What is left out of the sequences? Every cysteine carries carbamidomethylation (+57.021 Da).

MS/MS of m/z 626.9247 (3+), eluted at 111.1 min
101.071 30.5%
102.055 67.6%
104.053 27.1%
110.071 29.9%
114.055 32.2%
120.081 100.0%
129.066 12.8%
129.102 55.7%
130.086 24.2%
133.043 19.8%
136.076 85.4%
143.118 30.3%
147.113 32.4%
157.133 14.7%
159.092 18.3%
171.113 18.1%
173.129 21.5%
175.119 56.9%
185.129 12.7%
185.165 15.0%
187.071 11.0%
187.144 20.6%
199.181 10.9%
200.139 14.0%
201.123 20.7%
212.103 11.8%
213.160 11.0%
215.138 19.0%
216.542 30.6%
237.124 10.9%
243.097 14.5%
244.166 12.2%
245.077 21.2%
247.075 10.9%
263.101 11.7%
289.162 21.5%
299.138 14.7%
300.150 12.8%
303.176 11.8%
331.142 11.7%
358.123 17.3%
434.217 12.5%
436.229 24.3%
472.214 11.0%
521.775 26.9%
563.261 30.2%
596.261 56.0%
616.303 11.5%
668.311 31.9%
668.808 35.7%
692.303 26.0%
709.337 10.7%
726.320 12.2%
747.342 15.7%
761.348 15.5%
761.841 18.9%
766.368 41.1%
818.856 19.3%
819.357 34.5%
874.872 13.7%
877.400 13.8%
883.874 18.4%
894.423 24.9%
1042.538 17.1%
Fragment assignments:
101.071 imm(Q)
104.053 imm(M)
120.081 imm(F)
133.043 imm(C(cam))
136.076 imm(Y)
175.119 y1
247.075 b2
289.162 y3
331.142 int GIC
436.229 y4
596.261 y5
766.368 y7
877.400 y8-NH3
894.423 y8
Suggested sequence: MDGYSCDGVQGICFGGR
Confidence: confident, 99%
Precursor error: +1.5 ppm | Explained intensity: 34% | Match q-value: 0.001 | Precursor neutral mass: 1877.752 Da | Stretches of unproven order: M1-D2, G3-V9, G11-I12

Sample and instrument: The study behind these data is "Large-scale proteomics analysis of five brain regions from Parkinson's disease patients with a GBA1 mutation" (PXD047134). Derived from Homo sapiens. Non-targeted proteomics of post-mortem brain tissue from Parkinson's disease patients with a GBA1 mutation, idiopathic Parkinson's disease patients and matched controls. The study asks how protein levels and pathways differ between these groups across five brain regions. Sample details: material: brain tissue; clinical group: idiopathic Parkinson's disease. Protein digestion was performed with trypsin. Acquired on Q Exactive HF with HCD.